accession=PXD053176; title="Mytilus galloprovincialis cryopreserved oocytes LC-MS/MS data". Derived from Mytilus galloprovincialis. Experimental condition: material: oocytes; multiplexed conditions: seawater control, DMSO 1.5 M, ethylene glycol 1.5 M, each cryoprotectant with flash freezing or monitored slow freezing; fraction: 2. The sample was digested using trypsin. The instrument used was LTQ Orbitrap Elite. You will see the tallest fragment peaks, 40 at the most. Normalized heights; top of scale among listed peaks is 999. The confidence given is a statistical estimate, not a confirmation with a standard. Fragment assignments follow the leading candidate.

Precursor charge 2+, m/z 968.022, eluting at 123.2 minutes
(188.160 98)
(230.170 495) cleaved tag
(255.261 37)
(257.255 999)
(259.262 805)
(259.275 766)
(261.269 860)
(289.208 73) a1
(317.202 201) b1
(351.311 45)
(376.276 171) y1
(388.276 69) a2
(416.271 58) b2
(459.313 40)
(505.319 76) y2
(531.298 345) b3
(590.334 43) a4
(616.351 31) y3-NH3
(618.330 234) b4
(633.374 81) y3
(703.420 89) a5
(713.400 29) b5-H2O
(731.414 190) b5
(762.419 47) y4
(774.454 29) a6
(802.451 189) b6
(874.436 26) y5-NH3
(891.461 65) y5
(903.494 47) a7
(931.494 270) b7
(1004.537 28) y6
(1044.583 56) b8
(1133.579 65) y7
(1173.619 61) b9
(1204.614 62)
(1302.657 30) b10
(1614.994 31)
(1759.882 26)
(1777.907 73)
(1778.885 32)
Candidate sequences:
1) [TMT6plex]-SVDSLAEIEEQEK[TMT6plex]	likely, 75%
Measured neutral mass: 1934.029 Da